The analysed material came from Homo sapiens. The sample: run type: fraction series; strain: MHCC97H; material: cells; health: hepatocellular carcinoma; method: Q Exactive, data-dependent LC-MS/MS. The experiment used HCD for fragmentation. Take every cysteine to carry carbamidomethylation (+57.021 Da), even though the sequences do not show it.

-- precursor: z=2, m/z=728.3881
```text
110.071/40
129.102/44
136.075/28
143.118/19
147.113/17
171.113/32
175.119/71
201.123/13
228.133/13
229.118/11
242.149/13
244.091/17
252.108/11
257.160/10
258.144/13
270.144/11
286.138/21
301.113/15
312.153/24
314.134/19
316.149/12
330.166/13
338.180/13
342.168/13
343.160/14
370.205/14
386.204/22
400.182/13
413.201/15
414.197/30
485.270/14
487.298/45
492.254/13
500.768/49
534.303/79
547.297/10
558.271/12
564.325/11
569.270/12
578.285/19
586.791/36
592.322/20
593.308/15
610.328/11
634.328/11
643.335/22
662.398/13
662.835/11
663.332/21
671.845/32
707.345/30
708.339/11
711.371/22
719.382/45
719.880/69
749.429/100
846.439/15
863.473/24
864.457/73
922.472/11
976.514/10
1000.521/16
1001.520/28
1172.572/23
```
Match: IGIGN[+0.9840]HNSKPVYR [0.65] or IGIGNHN[+0.9840]SKPVYR [0.35]
The site of the modification is ambiguous.
Species: Homo sapiens
Observed mass: 1454.762 Da
Peak assignments (first sequence): y6 749.429, y4 534.303, y1 175.119, prec-17^2 719.880, y8^2 500.768, prec-18^2 719.382, imm(H) 110.071, y10^2 586.791, b2 171.113, y12^2 671.845, b7 707.345, b10-18 1001.520, imm(Y) 136.075, y7 863.473, y10 1172.572, y11^2 643.335, internal IGN[+0.9840] 286.138, y12-17^2 663.332, y10-17^2 578.285, a2 143.118, y8 1000.521, b6 593.308, y7-17 846.439, internal GIGN[+0.9840] 343.160, y8-17^2 492.254, y2 338.180, internal GIG 228.133, y5 662.398, y11-18^2 634.328, b9 922.472, y12-18^2 662.835, internal HN 252.108